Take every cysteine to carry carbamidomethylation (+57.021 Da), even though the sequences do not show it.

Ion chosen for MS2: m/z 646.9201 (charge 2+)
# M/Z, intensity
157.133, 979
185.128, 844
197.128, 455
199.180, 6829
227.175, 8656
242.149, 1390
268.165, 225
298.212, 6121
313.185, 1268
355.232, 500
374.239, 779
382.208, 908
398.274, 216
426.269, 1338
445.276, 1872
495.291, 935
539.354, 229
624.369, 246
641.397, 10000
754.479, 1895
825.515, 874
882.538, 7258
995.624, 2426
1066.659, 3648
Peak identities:
754.479  y8
1066.659  y12
227.175  b2
355.232  b4
426.269  b5
539.354  b6
199.180  a2
398.274  a5
242.149  int LGA
313.185  int LGAA
Suggested sequence: LLGAALAGPVLGLK
Chance of being right: 0.65
Lower-ranked matches: LLAGALAGPVLGLK 0.10
The peaks leave doubt about the order of one residue pair.

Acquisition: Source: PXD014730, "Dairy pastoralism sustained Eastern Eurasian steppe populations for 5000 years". Derived from Homo sapiens. Sample conditions: material: dental calculus; extract: demineralized, SP3 protein extraction. Protease for the digest: trypsin. Note that the instrument was Q Exactive.